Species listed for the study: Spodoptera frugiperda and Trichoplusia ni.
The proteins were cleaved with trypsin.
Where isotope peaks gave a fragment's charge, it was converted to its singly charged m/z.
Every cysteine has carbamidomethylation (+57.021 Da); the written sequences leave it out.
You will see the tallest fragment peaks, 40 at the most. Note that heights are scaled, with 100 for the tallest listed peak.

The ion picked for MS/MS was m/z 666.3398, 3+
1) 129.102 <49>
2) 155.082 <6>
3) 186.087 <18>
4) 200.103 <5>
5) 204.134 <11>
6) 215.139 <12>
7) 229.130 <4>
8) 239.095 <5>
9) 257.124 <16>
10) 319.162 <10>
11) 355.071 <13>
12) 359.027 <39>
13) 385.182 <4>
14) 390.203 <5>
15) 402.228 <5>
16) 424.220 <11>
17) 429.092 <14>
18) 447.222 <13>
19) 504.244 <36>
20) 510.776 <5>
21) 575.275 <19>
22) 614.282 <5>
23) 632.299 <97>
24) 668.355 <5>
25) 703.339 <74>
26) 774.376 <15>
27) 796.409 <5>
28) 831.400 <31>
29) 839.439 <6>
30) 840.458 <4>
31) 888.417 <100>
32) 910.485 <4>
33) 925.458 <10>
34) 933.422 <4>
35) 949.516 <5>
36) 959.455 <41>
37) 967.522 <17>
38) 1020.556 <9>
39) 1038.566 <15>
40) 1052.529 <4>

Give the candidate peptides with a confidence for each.
EIKPGVGTGAGAAGGAAGAGGADGK, near certain, 99%

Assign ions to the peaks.
  129.102 y1-H2O
  155.082 PG internal
  186.087 GAG internal
  200.103 AGA internal
  204.134 y2
  215.139 a2
  257.124 GAGA internal
  319.162 y3
  390.203 y4
  447.222 y5
  504.244 y6
  510.776 b12-H2O^2
  575.275 y7
  614.282 y8-H2O
  632.299 y8
  703.339 y9
  774.376 y10
  831.400 y11
  888.417 y12
  910.485 b10
  949.516 b11-H2O
  959.455 y13
  967.522 b11
  1020.556 b12-H2O
  1038.566 b12

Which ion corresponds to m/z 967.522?
The peak at m/z 967.522 is b11: the first 11 residues (EIKPGVGTGAG), charge 1+.

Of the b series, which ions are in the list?
b10, b11 and b12.

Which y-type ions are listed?
y2, y3, y4, y5, y6, y7, y8, y9, y10, y11, y12 and y13.

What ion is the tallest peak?
The signal at m/z 888.417 corresponds to y12, namely the last 12 residues (GGAAGAGGADGK), charge 1+.